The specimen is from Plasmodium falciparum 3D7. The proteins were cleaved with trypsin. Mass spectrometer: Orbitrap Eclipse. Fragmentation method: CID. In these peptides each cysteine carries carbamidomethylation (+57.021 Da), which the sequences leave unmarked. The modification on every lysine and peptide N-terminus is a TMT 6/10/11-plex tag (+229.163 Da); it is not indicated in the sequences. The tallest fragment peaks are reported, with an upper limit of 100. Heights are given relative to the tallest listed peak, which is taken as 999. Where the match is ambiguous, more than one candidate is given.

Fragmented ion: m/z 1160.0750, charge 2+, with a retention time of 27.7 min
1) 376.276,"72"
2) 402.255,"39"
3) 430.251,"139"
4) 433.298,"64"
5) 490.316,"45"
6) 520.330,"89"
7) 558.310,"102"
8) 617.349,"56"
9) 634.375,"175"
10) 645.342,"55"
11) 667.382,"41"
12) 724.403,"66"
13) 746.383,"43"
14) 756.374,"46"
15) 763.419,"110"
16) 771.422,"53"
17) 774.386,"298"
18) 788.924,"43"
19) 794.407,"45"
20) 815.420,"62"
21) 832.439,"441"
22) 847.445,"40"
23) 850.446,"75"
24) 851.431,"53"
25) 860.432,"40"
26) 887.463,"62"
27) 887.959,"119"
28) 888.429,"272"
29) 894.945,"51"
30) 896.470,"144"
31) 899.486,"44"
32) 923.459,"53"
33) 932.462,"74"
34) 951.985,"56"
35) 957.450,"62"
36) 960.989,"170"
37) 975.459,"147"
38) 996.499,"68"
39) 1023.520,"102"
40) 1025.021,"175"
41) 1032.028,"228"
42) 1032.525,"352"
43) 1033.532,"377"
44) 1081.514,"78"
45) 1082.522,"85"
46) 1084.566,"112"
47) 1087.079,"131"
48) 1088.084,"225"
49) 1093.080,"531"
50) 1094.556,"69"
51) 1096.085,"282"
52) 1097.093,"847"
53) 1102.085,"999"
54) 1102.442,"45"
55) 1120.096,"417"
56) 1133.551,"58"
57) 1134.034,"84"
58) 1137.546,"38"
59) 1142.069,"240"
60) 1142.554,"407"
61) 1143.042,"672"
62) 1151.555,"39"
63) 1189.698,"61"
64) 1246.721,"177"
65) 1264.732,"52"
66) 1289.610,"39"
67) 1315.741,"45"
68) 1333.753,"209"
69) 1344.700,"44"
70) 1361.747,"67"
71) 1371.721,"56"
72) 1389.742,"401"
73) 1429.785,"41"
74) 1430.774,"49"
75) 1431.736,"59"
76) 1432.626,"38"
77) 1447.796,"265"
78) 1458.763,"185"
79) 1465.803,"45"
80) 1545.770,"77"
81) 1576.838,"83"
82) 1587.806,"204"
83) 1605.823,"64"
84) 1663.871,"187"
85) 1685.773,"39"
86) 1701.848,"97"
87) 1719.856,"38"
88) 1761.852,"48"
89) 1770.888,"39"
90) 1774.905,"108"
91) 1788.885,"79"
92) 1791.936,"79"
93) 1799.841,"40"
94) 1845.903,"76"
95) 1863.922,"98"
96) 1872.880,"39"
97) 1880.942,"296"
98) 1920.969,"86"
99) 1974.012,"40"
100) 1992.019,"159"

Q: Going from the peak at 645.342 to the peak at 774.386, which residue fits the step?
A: Here the gap is 129.044, a match for glutamate (E) with its residue mass of 129.043.

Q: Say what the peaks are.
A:
mz,ion
376.276,y1
402.255,a2
430.251,b2
433.298,y2
520.330,y3
558.310,b3
617.349,y4-NH3
634.375,y4
645.342,b4
667.382,y9-H3PO4^2+
724.403,y10-H3PO4^2+
756.374,b5-H2O
763.419,y5
774.386,b5
788.924,y11-H3PO4^2+
794.407,b11-H3PO4^2+
832.439,y6-H3PO4
851.431,b12-H3PO4^2+
860.432,a6
888.429,b6
894.945,b13-H3PO4^2+
896.470,y13-H3PO4^2+
923.459,b14-H3PO4^2+
957.450,b7-H2O
960.989,y14-H3PO4^2+
975.459,b7
1151.555,p-NH3^2+
1189.698,y7-H3PO4
1246.721,y8-H3PO4
1333.753,y9-H3PO4
1344.700,y8
1361.747,a9
1371.721,b9-H2O
1389.742,b9
1431.736,y9
1447.796,y10-H3PO4
1458.763,b10-H3PO4
1545.770,y10
1576.838,y11-H3PO4
1587.806,b11-H3PO4
1663.871,y12-H3PO4
1685.773,b11
1701.848,b12-H3PO4
1761.852,y12
1788.885,b13-H3PO4
1791.936,y13-H3PO4
1799.841,b12
1845.903,b14-H3PO4
1872.880,y13-NH3
1920.969,y14-H3PO4

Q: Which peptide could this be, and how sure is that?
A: AEQSENSGKS(ph)ENSGK - firm, 98%

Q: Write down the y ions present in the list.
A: y1, y2, y3, y4, y5, y8, y9, y10 and y12.

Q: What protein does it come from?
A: DnaJ protein, putative (PF3D7_1473200, Q8IKA6), residues 112 to 126.

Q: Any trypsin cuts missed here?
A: 1, C-terminal to K9.